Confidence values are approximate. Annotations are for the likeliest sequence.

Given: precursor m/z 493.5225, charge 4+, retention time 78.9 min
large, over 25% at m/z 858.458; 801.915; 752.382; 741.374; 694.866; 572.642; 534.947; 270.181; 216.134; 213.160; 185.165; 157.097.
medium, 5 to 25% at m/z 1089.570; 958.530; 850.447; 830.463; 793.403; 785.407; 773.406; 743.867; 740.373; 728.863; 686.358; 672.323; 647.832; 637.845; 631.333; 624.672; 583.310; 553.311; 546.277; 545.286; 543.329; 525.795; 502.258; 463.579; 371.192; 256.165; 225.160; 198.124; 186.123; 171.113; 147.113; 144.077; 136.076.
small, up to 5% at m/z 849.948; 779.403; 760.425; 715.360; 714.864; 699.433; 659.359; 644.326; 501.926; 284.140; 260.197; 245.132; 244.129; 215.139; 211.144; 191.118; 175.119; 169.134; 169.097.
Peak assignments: 147.11 -> y1; 260.20 -> y2; 543.33 -> y4; 699.43 -> y5; 830.46 -> y6; 958.53 -> y7; 1089.57 -> y8; 545.29 -> y8^2; 637.85 -> y9^2; 694.87 -> y10^2; 463.58 -> y10^3; 752.38 -> y11^2; 501.93 -> y11^3; 801.92 -> y12^2; 534.95 -> y12^3; 858.46 -> y13^2; 572.64 -> y13^3; 624.67 -> y15^3; 157.10 -> b2; 256.17 -> b3; 686.36 -> y10-17^2; 743.87 -> y11-17^2; 793.40 -> y12-17^2; 849.95 -> y13-17^2; 185.17 -> internal VL-28; 213.16 -> internal VL; 270.18 -> internal GVL; 284.14 -> internal PW; 850.45 -> y13-17^2 iso1
Putative peptide: VGVLVDNK[+57.0215]MQMRPWLK
Posterior probability: 90%
PTMs: carbamidomethylation on K8
Chemical formula: C88H147N25O22S2
Precursor error: +0.8 ppm
Intensity explained: 64%
Backbone bonds with an ion: 14 of 15
From protein: Vitellogenin (NEMVEDRAFT_v1g205229, A7S177)
Residues: 979-994
Observed mass: 1970.061 Da
Order taken from the database: P13-W14

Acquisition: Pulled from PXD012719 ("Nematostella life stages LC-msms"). The sample was sourced from Nematostella vectensis. Digestion of the proteins employed trypsin. Spectra were recorded on Q Exactive using HCD fragmentation.